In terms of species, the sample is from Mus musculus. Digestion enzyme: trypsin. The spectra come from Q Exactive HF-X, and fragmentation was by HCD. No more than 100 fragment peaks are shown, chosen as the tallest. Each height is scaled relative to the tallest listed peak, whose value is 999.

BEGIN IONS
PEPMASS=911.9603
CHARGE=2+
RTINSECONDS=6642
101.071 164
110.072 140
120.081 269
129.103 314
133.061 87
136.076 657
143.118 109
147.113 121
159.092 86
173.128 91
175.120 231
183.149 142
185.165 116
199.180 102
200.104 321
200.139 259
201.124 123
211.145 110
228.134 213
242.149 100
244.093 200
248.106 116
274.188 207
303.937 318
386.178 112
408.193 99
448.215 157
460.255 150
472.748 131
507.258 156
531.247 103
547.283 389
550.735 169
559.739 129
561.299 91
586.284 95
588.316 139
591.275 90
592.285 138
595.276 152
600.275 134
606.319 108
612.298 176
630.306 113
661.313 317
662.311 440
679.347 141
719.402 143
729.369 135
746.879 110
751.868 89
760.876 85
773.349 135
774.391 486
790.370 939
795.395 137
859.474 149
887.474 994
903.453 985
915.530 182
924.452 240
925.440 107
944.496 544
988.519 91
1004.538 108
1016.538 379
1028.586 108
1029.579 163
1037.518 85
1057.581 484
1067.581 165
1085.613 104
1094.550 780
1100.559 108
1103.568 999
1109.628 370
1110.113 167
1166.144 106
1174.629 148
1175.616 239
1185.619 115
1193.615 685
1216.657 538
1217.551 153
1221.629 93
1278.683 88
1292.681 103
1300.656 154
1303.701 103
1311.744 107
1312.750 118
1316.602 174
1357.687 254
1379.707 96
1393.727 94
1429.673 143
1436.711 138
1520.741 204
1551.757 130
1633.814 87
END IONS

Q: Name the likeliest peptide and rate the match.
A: NLSDTVVGLESFIGSER - 99%

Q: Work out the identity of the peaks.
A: 175.120 [y1]; 448.215 [y4]; 561.299 [y5]; 795.395 [y7]; 924.452 [y8]; 1037.518 [y9]; 1094.550 [y10]; 1193.615 [y11]; 1292.681 [y12]; 1393.727 [y13]; 228.134 [b2]; 531.247 [b5]; 630.306 [b6]; 729.369 [b7]; 1175.616 [y11-H2O]; 588.316 [y11-H2O++]; 612.298 [b6-H2O]; 1357.687 [b13-H2O]; 200.139 [a2]; 903.453 [prec-NH3++]; 120.081 [immonium F]
Further peaks fit a co-eluting peptide: RNDFQLIGIQDGYLSLLQDSGEVR, 3+, precursor 912.80. Ions: 274.188 [y2]; 386.178 [b3]; 460.255 [y4]; 547.283 [y5]; 662.311 [y6]; 774.391 [b6]; 790.370 [y7]; 887.474 [b7]; 944.496 [b8]; 1016.538 [y9]; 1057.581 [b9]; 1103.568 [y10]; 1216.657 [y11]; 1300.656 [b11]; 1520.741 [b13]; 1551.757 [y14]